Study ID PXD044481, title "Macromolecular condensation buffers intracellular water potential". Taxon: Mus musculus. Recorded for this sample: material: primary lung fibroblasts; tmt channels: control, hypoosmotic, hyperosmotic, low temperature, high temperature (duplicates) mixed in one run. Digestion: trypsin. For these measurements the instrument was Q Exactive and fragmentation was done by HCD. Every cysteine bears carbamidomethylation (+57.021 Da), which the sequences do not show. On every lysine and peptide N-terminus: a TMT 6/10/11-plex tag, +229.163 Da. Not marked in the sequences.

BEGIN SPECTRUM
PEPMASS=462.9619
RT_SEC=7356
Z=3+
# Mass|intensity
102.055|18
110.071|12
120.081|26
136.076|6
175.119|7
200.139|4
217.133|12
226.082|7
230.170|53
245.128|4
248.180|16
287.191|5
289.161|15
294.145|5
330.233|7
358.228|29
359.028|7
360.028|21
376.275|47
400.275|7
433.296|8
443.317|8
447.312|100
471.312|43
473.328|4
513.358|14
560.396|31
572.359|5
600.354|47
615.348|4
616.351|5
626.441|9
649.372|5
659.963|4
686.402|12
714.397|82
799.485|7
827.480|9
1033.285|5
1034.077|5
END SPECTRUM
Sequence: GAIENLLAK
Confidence in the match: firm
Mods: only the fixed ones
Error: -0.7 ppm
Matched intensity: 70%
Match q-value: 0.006
Protein: E3 ubiquitin-protein ligase TRIM33 (Trim33, Q99PP7)
Organism: Mus musculus
Order not fixed by the main ion series: none
Assigned peaks: y1+ +K (376.275), y2+ +A (447.312), y3+ +L (560.396), b1+ +G (287.191), b2+ +A (358.228), b3+ +I (471.312), b4+ +E (600.354), b5+ +N (714.397), b6+ +L (827.480), a2+ (330.233), a3+ (443.317), a4+ (572.359), a5+ (686.402), a6+ (799.485), Imm-E (102.055), cleaved tag (230.170)